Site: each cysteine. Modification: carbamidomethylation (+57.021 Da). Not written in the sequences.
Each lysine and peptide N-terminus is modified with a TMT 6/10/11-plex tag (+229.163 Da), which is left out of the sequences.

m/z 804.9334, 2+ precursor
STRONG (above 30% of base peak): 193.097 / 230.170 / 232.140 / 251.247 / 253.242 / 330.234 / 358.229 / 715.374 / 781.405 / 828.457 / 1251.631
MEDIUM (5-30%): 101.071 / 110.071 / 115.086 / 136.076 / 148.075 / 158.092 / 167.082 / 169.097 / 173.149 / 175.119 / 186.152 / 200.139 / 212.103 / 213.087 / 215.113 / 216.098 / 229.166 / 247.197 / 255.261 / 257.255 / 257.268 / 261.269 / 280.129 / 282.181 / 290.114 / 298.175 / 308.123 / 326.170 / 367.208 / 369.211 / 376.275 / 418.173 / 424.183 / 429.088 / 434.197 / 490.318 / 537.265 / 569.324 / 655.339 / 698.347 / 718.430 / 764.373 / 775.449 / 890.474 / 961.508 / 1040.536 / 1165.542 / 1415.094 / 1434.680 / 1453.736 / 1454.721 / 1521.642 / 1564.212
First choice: QPNPDIPALSDGR, 0.99
Modifications: only the fixed ones; Chemical formula: C66[13C]4H114N19[15N]O23; Calculated monoisotopic mass: 1607.8470 Da; Precursor error: +3.2 ppm; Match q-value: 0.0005; Observed mass: 1607.852 Da; Stretches of unproven order: P2-N3, P4-D5, P7-L9, S10-D11
Labelled peaks:
230.170 cleaved tag
828.457 y8
358.229 b1
232.140 y2
330.234 a1
1251.631 y12
715.374 y7
781.405 b5
1040.536 y10
212.103 internal-PN
424.183 internal-PNPD
569.324 b3
169.097 internal-PA
213.087 internal-PD
158.092 y1-17
215.113 y2-17
175.119 y1
282.181 internal-IPA
698.347 y7-17
101.071 immonium Q
537.265 internal-PNPDI
434.197 y4
326.170 internal-PDI
764.373 b5-17
369.211 internal-PALS

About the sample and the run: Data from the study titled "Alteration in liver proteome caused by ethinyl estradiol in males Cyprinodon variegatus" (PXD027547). Derived from Cyprinodon variegatus. Experimental condition: run type: fraction series; material: liver; sex: male; TMT mix: 5 ethinyl estradiol 100 ng/L pools and 5 solvent control (DMSO) pools; time: 7 days exposure. Digestion: trypsin. The instrument used was LTQ Orbitrap Elite.